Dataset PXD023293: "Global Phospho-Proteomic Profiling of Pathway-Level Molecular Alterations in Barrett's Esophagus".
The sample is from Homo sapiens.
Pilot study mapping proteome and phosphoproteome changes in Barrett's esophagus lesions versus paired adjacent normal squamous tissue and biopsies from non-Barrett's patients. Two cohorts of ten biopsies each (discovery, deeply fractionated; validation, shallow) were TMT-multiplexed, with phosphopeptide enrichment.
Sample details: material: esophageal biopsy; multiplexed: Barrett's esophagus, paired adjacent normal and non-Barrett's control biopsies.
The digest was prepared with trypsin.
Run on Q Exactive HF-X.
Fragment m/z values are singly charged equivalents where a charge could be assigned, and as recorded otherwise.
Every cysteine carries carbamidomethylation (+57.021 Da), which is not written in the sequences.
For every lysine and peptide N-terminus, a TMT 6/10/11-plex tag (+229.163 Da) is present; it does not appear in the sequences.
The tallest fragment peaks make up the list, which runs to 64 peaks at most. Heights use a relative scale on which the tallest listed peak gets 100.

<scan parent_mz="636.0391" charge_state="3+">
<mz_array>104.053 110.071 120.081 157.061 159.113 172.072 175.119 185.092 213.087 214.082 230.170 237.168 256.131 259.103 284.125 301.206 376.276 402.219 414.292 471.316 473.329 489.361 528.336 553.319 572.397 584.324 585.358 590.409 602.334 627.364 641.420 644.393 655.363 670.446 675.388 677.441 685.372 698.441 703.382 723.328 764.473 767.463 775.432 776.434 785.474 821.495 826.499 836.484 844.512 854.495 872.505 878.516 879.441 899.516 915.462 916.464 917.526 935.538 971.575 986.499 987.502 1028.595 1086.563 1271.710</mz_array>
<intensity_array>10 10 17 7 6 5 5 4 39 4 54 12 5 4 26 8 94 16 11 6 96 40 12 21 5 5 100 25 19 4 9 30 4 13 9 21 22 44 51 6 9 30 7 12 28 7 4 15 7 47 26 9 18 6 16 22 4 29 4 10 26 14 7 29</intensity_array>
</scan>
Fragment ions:
376.28 y1 +K
489.36 y2 +I
590.41 y3 +T
677.44 y4 +S
764.47 y5 +S
821.50 y6 +G
878.52 y7 +G
935.54 y8 +G
301.21 b1 +A
414.29 b2 +I
471.32 b3 +G
528.34 b4 +G
585.36 b5 +G
698.44 b6 +L
785.47 b7 +S
872.51 b8 +S
971.58 b9 +V
1028.60 b10 +G
572.40 y3-H2O
917.53 y8-H2O
767.46 b7-H2O
854.50 b8-H2O
670.45 a6
844.51 a8
172.07 GGG internal
259.10 GGGS internal
230.17 whole tag
Candidate: AIGGGLSSVGGGSSTIK (prob. 0.99)
Calculated monoisotopic mass: 1905.0937 Da
Mass error: +0.9 ppm
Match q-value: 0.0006
Observed mass: 1905.095 Da
Stretches of unproven order: none